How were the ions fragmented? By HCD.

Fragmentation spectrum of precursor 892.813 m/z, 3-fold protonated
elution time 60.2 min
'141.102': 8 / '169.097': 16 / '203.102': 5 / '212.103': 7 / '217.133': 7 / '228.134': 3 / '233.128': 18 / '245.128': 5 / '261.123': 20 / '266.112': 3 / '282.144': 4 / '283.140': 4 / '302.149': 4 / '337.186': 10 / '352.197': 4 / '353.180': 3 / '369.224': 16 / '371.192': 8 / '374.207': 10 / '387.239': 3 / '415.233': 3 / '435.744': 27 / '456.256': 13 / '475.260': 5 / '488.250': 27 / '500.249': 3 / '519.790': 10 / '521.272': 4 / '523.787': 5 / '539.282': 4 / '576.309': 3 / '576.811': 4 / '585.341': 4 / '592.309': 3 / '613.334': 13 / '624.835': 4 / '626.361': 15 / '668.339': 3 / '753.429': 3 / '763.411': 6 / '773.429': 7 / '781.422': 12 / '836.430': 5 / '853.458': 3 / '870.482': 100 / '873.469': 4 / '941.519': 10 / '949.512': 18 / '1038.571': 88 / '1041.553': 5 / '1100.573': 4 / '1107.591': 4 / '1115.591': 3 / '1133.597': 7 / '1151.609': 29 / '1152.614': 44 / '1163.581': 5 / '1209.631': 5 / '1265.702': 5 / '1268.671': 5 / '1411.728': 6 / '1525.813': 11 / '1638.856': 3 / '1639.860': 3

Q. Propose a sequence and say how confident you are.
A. {"TTPAPAPTGPFLPYLNPAPFGLSPPR": 0.99}

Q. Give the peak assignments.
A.
- int(PA-CO), 141.102
- int(PA), 169.097
- b(2), 203.102
- int(NP), 212.103
- int(PF-CO), 217.133
- int(LN), 228.134
- int(PY-CO), 233.128
- int(PF), 245.128
- int(PY), 261.123
- b(3)-H2O, 282.144
- int(NPA), 283.140
- int(GPF), 302.149
- int(PAPA), 337.186
- y(3)-NH3, 352.197
- b(4)-H2O, 353.180
- y(3), 369.224
- b(4), 371.192
- int(LPY), 374.207
- int(GPFL), 415.233
- y(8)^2, 435.744
- y(4), 456.256
- int(PYLN), 488.250
- int(PTGPF), 500.249
- y(10)^2, 519.790
- b(6)-H2O, 521.272
- b(6), 539.282
- y(11)^2, 576.811
- int(PTGPFL), 613.334
- y(12)-NH3^2, 624.835
- y(6), 626.361
- y(14)^2, 763.411
- y(7), 773.429
- y(8)-NH3, 853.458
- y(8), 870.482
- y(9), 941.519
- y(10), 1038.571
- b(12)-H2O, 1133.597
- b(12), 1151.609
- y(11), 1152.614
- y(12), 1265.702
- b(14), 1411.728
- y(14), 1525.813
- b(16), 1638.856
- b(16) 13C, 1639.860

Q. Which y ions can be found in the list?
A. y3, y4, y6, y7, y8, y9, y10, y11, y12 and y14.